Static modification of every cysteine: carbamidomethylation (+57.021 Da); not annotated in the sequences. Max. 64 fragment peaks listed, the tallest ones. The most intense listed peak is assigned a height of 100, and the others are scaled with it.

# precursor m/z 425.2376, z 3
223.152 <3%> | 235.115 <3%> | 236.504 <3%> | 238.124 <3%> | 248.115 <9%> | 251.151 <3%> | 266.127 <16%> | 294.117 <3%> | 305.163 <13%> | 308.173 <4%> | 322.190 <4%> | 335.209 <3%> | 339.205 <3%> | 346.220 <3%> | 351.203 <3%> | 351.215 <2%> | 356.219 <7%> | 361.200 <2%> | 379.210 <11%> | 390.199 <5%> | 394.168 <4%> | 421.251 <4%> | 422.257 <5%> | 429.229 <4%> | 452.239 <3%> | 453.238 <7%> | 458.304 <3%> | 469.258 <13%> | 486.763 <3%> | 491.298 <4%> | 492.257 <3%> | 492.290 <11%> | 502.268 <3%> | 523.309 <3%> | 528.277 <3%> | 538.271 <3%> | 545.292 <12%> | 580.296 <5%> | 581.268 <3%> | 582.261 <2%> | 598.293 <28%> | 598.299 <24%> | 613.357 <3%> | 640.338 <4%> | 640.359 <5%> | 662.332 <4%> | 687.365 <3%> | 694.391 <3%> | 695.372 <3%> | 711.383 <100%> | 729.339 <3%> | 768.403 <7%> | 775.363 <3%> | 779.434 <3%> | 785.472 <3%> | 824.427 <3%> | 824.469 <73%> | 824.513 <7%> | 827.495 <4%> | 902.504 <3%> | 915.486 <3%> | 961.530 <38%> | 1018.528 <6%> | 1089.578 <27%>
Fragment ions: 322.19 is y2+ +FR; 469.26 is y3+ +F; 598.30 is y4+ +E; 711.38 is y5+ +L; 824.47 is y6+ +L; 961.53 is y7+ +H; 1089.58 is y9+ +AG; 545.29 is y9++; 305.16 is y2-NH3+; 580.30 is y4-H2O+; 581.27 is y4-NH3+; 251.15 is internal HL; 266.13 is internal AGH; 308.17 is internal GHL; 356.22 is internal LLE; 379.21 is internal IAGH
Assignment: AIAGHLLEFFR, 99%
Modifications: none; Molecular formula: C61H92N16O14; Calculated mass: 1272.6979 Da; Precursor error: -5.4 ppm

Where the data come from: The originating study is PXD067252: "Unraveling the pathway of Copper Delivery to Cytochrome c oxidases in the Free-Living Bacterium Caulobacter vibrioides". The sample analysed here came from Caulobacter vibrioides NA1000. Experimental condition: strain: NA1000; material: whole cells. Digested with trypsin. Instrument: timsTOF Pro.